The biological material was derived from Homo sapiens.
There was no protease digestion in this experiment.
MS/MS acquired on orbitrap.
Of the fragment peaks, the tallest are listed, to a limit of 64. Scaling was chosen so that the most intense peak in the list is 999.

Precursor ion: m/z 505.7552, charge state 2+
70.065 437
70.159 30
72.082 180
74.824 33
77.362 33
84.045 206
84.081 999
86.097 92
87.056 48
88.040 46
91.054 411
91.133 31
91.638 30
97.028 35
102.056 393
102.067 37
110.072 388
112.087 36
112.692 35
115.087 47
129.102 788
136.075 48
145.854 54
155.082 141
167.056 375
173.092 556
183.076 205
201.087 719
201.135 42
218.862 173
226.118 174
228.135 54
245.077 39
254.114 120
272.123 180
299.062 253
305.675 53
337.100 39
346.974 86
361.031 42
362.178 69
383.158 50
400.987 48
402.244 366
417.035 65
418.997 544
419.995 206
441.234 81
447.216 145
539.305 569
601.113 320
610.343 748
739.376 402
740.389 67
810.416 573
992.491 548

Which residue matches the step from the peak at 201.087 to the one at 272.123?
The gap amounts to 71.036; the matching residue is alanine (A) at residue mass 71.037.

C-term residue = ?
Valine (V).

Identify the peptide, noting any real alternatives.
1) EAAEAHRQV, probability 99%

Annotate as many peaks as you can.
{"402.244": "y3", "539.305": "y4", "610.343": "y5", "305.675": "y5++", "739.376": "y6", "810.416": "y7", "441.234": "y8++", "201.087": "b2", "272.123": "b3", "447.216": "b8++", "228.135": "y2-H2O", "183.076": "b2-H2O", "254.114": "b3-H2O", "383.158": "b4-H2O", "102.056": "a1", "173.092": "a2", "72.082": "immonium V", "84.045": "immonium E-H2O", "110.072": "immonium H", "112.087": "immonium R-NH3"}

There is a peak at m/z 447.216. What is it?
The ion b8++ accounts for m/z 447.216: the first 8 residues (EAAEAHRQ), charge 2+.

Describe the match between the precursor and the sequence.
That is an error of +1.7 ppm, since the calculated m/z is 505.7543.

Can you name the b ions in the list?
b2, b3 and b8.

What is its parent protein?
Methionine aminopeptidase 2 (METAP2, P50579), residues 171 to 179.